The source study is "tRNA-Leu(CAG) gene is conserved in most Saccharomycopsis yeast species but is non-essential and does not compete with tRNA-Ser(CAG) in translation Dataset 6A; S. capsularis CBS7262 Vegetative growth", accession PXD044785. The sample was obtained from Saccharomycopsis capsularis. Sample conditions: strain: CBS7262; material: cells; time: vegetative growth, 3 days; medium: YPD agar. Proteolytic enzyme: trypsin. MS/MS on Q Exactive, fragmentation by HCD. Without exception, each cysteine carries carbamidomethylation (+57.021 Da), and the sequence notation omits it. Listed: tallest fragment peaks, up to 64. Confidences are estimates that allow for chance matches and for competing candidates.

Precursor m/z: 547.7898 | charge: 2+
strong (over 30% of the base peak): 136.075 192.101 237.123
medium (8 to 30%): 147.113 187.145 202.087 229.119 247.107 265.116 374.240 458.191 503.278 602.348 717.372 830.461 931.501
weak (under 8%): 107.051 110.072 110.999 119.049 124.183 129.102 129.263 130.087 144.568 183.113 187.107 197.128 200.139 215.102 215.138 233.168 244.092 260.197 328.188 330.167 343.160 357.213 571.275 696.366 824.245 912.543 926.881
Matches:
- YTLDVENIK | 99%
PTMs: none
Calculated monoisotopic mass: 1093.5655 Da
Matched intensity: 70%
Bonds covered: 8 of 8
Protein match: Ribosomal 60S subunit protein L27A (DASC09_023840, A0AAV5QKB6)
Protein positions: 85-93
Observed mass: 1093.565 Da
Order not shown by the fragments: none
Peak annotations:
- immonium Y, 136.075
- a2+, 237.123
- y7+, 830.461
- y6+, 717.372
- y5+, 602.348
- b2-H2O+, 247.107
- b2+, 265.116
- y3+, 374.240
- y1+, 147.113
- LD internal, 229.119
- TL-CO internal, 187.145
- y8+, 931.501
- y4+, 503.278
- EN internal, 244.092
- y2+, 260.197
- DV internal, 215.102
- VEN internal, 343.160
- y1-H2O+, 129.102
- y3-NH3+, 357.213
- DV-CO internal, 187.107
- TL internal, 215.138
- TL-H2O internal, 197.128
- y1-NH3+, 130.087
- TLD internal, 330.167